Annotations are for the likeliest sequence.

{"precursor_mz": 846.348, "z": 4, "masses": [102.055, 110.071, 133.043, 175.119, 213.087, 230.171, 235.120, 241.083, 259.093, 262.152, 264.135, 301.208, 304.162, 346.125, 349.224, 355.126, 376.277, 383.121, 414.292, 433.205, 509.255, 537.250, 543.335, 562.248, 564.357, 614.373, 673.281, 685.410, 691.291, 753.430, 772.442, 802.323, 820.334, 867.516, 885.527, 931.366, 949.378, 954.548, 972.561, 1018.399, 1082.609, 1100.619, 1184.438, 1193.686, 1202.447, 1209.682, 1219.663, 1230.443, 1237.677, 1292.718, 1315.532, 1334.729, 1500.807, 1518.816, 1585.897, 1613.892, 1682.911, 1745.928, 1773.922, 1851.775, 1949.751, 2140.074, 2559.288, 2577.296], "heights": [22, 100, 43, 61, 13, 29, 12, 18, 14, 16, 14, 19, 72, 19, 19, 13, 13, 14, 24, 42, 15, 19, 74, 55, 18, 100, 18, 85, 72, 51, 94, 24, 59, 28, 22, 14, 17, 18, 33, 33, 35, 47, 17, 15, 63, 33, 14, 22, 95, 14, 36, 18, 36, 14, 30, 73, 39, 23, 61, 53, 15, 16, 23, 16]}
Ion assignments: y1 = 175.119; y2 = 304.162; y3 = 433.205; y4 = 562.248; y5 = 691.291; y6 = 820.334; y7 = 949.378; b1 = 301.208; b2 = 414.292; b3 = 543.335; b4 = 614.373; b5 = 685.410; b6 = 772.442; b7 = 885.527; b8 = 972.561; b9 = 1100.619; b10 = 1237.677; b11 = 1334.729; y5-H2O = 673.281; y6-H2O = 802.323; y7-H2O = 931.366; y8-H3PO4 = 1018.399; b7-H2O = 867.516; b8-H2O = 954.548; b9-H2O = 1082.609; b10-H2O = 1219.663; b13-H3PO4 = 1500.807; b14-H3PO4 = 1613.892; b15-H3PO4 = 1773.922; a10 = 1209.682; int. HP = 235.120; int. EE-H2O = 241.083; int. EE = 259.093; imm(E) = 102.055; imm(H) = 110.071; imm(C(cam)) = 133.043; intact tag = 230.171
Top hit: (tmt)-ALEAASLSQHPPS(ph)LC(cam)IS(ph)DS(ph)EEEEEER
ID confidence: 85%
Matched intensity: 72% | Measured neutral mass: 3381.363 Da | Residues the ladder does not order: P12-S19

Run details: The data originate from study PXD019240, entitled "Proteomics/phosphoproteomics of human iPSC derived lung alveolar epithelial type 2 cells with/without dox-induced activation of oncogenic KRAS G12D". Sample origin: Homo sapiens. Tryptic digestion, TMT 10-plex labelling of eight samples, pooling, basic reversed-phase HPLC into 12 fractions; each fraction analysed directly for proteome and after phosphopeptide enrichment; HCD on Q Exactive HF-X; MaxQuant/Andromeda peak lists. The sample: strain: iPSC line with NKX2-1 GFP and SFTPC tdTomato reporters; material: iPSC-derived alveolar epithelial type 2 cells; genotype: doxycycline-inducible KRAS G12D in AAVS1; extract: phosphopeptide enrichment; tmt mix: doxycycline vs vehicle. Digestion enzyme: trypsin. Mass spectrometer: Q Exactive HF-X. Fragment peaks have been charge-reduced to 1+ wherever their charge could be determined.